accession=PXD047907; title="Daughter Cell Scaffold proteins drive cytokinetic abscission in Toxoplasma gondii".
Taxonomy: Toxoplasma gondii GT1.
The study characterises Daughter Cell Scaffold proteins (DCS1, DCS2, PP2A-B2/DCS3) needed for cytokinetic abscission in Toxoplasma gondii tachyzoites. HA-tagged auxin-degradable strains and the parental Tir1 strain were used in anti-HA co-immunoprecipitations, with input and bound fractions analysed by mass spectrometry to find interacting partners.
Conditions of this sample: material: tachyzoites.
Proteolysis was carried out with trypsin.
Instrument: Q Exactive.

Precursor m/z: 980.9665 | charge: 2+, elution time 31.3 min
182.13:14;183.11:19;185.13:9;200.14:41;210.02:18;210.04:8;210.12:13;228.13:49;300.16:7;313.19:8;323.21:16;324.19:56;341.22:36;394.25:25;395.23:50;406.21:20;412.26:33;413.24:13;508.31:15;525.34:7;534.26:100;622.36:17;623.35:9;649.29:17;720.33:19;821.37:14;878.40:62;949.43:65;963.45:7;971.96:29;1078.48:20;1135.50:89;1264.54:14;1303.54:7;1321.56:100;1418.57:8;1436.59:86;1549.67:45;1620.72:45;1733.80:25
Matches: {"QVLALDGEGEAGTADGAGSSR": "very high"}
Modifications: none; Theoretical neutral mass: 1959.9134 Da; Precursor error: +2.6 ppm; Explained intensity: 93%; Bond coverage: 15 of 20; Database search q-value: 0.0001; Species: Toxoplasma gondii; Observed mass: 1959.918 Da; Order not fixed by the main ion series: Q1-V2, G16-A17, G18-R21
Annotated peaks:
| m/z | ion |
|---|---|
| 185.13 | internal-LA |
| 200.14 | a2 |
| 210.12 | b2-H2O |
| 228.13 | b2 |
| 300.16 | internal-ALD |
| 323.21 | b3-H2O |
| 324.19 | b3-NH3 |
| 341.22 | b3 |
| 394.25 | b4-H2O |
| 395.23 | b4-NH3 |
| 406.21 | y4 |
| 412.26 | b4 |
| 413.24 | internal-LALD |
| 508.31 | b5-NH3 |
| 525.34 | b5 |
| 534.26 | y6 |
| 622.36 | b6-H2O |
| 649.29 | y7 |
| 720.33 | y8 |
| 821.37 | y9 |
| 878.40 | y10 |
| 949.43 | y11 |
| 971.96 | prec-H2O^2 |
| 1078.48 | y12 |
| 1135.50 | y13 |
| 1264.54 | y14 |
| 1303.54 | y15-H2O |
| 1321.56 | y15 |
| 1418.57 | y16-H2O |
| 1436.59 | y16 |
| 1549.67 | y17 |
| 1620.72 | y18 |
| 1733.80 | y19 |